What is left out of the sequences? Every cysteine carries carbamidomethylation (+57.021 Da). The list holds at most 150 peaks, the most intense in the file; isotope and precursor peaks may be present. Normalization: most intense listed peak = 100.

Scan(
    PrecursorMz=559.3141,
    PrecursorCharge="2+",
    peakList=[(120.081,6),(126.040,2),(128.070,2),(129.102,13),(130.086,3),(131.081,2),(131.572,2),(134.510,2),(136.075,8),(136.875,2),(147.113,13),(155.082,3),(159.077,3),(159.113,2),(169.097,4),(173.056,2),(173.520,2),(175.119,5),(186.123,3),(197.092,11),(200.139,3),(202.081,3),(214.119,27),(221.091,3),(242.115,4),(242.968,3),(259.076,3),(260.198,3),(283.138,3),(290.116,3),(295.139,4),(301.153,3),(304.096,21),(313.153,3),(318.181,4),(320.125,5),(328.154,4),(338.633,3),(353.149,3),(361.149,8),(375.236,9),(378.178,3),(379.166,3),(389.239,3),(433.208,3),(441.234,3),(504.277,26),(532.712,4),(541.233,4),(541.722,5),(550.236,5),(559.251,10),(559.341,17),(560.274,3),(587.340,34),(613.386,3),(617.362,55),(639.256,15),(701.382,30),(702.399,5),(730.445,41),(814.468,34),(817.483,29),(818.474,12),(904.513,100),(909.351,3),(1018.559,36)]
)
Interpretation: VNSSLIESIR [0.99]
Chemical formula: C47H84N14O17
Error: -0.2 ppm
Bonds covered: 8 of 9
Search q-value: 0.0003
Protein match: 5-oxoprolinase (LOC113494140, A0A7E5VIG4)
Position in protein: 68-77
Organism: Trichoplusia ni
Observed mass: 1116.614 Da
Order taken from the database: S8-I9
Fragment ions: 175.119 is y1; 186.123 is a2; 197.092 is b2-NH3; 202.081 is int. NS; 214.119 is b2; 283.138 is b3-H2O; 301.153 is b3; 375.236 is y3; 504.277 is y4; 617.362 is y5; 730.445 is y6; 817.483 is y7; 904.513 is y8; 1018.559 is y9

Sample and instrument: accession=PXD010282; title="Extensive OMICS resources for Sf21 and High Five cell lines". Species in the dataset: Spodoptera frugiperda and Trichoplusia ni. Sample conditions: strain: High Five; material: cells; extract: tryptic peptides, high pH reversed-phase prefractionated; method: MaxQuant Andromeda peak list, HCD FTMS. Enzymatic digestion was performed using trypsin. Charge deconvolution was applied to those fragments whose charge was readable.